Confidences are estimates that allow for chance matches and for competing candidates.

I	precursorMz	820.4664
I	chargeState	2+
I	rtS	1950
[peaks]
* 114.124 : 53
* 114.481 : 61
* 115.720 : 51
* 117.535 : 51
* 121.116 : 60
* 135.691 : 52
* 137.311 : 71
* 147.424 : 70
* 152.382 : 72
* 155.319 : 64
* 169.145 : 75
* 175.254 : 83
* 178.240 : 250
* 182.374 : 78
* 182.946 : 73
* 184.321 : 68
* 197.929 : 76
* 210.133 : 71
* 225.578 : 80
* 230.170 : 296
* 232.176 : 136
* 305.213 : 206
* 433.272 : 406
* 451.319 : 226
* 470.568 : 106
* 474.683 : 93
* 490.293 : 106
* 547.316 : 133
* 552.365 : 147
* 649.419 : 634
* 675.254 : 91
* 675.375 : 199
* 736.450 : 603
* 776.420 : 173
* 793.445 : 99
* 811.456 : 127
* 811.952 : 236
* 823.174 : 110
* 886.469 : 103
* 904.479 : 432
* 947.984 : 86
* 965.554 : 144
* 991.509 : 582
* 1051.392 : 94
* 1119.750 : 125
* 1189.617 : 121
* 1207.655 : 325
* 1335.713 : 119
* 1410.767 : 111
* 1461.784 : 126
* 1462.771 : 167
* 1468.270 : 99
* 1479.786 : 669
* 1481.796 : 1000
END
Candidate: [+304.2071]-QGGQTQSPTK[+304.2071]
Probability: 0.99
Modified residues: a TMTpro tag on the N-terminus and a TMTpro tag on K10
Formula: C57[13C]14H120N16[15N]4O23
Calculated monoisotopic mass: 1638.9186 Da
Precursor mass error: -0.2 ppm
Backbone bonds with an ion: 9 of 9
From protein: Adenylyl cyclase-associated protein 2 (CAP2, P40123)
Residues: 295-304
Taxon: Homo sapiens
Observed mass: 1638.918 Da
Peptide ends: one end was not made by the enzyme
Order not shown by the fragments: none
Fragment annotation: 451.32 = y1 | 552.37 = y2 | 649.42 = y3 | 736.45 = y4 | 965.55 = y6 | 1207.66 = y9 | 433.27 = b1 | 490.29 = b2 | 547.32 = b3 | 675.38 = b4 | 776.42 = b5 | 904.48 = b6 | 991.51 = b7 | 1189.62 = b9 | 886.47 = b6-H2O | 811.46 = p-H2O^2 | 811.95 = p-NH3^2 | 305.21 = intact tag

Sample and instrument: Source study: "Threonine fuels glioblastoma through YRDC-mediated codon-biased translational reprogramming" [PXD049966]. The specimen is from Homo sapiens. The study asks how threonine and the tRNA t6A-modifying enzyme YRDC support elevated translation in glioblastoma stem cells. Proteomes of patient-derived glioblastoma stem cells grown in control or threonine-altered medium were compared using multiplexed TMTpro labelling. Conditions of this sample: strain: GSC456; material: glioblastoma stem cells; health: glioblastoma; fraction: 04. Digestion was done with trypsin. Note that the data were acquired on Orbitrap Fusion Lumos with HCD fragmentation.